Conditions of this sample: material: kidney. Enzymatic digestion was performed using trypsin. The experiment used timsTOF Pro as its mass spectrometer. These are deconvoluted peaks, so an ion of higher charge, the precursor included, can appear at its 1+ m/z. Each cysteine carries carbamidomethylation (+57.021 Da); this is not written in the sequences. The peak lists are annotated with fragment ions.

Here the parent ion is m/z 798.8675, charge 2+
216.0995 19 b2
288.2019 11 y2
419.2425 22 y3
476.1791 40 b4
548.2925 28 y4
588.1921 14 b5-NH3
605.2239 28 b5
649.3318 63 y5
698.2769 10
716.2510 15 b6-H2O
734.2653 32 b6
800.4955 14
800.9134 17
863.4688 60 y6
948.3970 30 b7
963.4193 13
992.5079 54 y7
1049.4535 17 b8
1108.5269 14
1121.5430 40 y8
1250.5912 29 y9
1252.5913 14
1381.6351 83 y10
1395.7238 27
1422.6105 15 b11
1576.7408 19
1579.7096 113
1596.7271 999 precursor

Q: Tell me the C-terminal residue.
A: Arginine [R].

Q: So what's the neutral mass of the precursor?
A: Applying (m/z − 1.00728) × 2 yields 1595.720 Da.

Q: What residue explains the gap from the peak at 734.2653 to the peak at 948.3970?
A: Subtraction gives 214.1317, which matches the residue mass of lysine (K) with hydroxyisobutyrylation (214.1317).

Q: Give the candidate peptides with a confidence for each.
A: SQMEEEK[hydroxyisobutyryl]TEMIR (probable, 90%)

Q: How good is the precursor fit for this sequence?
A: Compared with the calculated m/z (798.8658), the error amounts to +2.1 ppm.

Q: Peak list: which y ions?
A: y2, y3, y4, y5, y6, y7, y8, y9 and y10.